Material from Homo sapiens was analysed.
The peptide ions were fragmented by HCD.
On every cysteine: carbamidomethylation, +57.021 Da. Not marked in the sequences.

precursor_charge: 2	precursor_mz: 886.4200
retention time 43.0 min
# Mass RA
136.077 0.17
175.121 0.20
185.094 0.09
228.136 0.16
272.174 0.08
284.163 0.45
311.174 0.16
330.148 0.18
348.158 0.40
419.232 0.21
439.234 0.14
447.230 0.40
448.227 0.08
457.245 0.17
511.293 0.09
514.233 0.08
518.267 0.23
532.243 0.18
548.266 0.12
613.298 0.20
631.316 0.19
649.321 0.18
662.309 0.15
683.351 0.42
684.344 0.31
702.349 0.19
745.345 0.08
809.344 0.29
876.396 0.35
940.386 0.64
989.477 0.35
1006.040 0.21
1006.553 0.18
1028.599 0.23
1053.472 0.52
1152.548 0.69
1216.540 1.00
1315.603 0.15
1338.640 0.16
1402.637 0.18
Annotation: 136.077 is immonium Y; 175.121 is y1; 439.234 is b5-H2O; 457.245 is b5; 548.266 is y4; 662.309 is y5; 702.349 is b7-NH3; 745.345 is y6-CH4SO; 809.344 is y6; 940.386 is y7; 989.477 is y8-CH4SO; 1053.472 is y8; 1216.540 is y9; 1315.603 is y10; 1338.640 is b12; 1402.637 is y11
Candidate sequences: {"AALNSVYLMM[Oxidation]NNQMR": "98%"}
Formula: C73H122N22O23S3
Calculated monoisotopic mass: 1770.8215 Da
Mass error: +2.2 ppm
Bond coverage: 10 of 14
Species: Homo sapiens